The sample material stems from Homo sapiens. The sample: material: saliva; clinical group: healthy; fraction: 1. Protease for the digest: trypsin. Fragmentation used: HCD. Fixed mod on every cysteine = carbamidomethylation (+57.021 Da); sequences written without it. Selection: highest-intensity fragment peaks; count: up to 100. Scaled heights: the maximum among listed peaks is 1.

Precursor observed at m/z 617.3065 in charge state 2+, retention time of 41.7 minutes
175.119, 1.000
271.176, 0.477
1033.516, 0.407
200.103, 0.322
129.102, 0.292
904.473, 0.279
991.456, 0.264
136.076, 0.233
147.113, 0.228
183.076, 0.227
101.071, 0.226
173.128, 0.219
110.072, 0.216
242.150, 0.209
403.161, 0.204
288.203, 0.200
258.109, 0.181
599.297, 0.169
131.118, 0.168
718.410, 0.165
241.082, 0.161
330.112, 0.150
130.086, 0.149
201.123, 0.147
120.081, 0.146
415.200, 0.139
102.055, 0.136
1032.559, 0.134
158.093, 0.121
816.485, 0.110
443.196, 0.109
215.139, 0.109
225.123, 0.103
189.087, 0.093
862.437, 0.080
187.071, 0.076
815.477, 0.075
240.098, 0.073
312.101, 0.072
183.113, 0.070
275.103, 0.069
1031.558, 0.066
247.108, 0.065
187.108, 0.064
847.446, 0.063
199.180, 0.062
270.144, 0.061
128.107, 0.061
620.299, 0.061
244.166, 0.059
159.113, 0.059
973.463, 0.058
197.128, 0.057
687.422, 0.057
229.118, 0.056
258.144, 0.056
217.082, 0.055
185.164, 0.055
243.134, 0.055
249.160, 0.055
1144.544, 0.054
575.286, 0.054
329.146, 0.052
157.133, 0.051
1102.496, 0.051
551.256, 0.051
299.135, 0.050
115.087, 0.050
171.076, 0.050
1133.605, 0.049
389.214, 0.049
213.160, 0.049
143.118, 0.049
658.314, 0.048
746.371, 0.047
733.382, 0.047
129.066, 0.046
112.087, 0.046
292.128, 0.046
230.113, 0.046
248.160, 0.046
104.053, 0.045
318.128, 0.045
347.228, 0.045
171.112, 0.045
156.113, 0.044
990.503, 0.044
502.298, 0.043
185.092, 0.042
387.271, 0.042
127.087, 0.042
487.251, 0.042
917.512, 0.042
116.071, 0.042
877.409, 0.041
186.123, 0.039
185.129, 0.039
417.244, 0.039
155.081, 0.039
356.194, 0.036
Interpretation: AQEGESTLEIR picked at isotope +1
Probability: 90%
Matched intensity: 35%
Bonds covered: 7 of 10
Protein match: Transforming acidic coiled-coil-containing protein 2 (TACC2, O95359)
Taxon: Homo sapiens
Fragment annotation: 175.12 [y1]; 288.20 [y2]; 417.24 [y3]; 718.41 [y6]; 847.45 [y7]; 904.47 [y8]; 1033.52 [y9]; 200.10 [b2]; 329.15 [b3]; 158.09 [y1-NH3]; 271.18 [y2-NH3]; 1144.54 [y10-NH3]; 183.08 [b2-NH3]; 318.13 [int EST]; 101.07 [Q immonium]; 102.06 [E immonium]; 112.09 [R-NH3 immonium]